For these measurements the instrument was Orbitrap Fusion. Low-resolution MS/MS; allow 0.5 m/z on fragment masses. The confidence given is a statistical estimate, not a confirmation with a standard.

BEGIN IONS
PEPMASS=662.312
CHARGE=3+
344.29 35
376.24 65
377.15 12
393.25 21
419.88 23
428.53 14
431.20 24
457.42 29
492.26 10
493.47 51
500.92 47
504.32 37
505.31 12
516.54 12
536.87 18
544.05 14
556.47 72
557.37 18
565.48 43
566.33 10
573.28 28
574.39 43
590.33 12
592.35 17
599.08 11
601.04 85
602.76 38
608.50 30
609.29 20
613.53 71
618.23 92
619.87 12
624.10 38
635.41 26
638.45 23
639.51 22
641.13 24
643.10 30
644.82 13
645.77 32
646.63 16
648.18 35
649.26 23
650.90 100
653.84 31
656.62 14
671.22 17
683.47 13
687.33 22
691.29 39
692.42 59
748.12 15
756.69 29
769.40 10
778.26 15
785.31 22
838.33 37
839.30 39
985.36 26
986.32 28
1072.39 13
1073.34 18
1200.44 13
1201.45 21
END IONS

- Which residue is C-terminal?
  Lysine (K)

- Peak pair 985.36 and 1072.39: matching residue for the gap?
  The separation is 87.03, consistent with serine (S) at residue mass 87.03.

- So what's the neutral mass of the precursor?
  It is 1983.914 Da, since (m/z − 1.00728) × 3 gives that value.

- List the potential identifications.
  [TMT6plex]-SNPYFM[Oxidation]SGANS[Phospho]QK[TMT6plex]
How sure: confident

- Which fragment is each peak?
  {"y4-H3PO4²⁺": 344.29, "y1": 376.24, "y1 iso1": 377.15, "y4²⁺": 393.25, "b2": 431.20, "y6²⁺": 457.42, "b6²⁺": 493.47, "y7²⁺": 500.92, "y2": 504.32, "y2 iso1": 505.31, "b7²⁺": 536.87, "b8-H2O²⁺": 556.47, "b8²⁺": 565.48, "y3-H3PO4": 573.28, "y8²⁺": 574.39, "b9²⁺": 601.04, "y9²⁺": 648.18, "precursor-H2O³⁺": 656.62, "y3": 671.22, "y4-H3PO4": 687.33, "b4": 691.29, "b11-H3PO4²⁺": 692.42, "y11²⁺": 778.26, "y4": 785.31, "b5": 838.33, "b6": 985.36, "b7": 1072.39, "b9": 1200.44}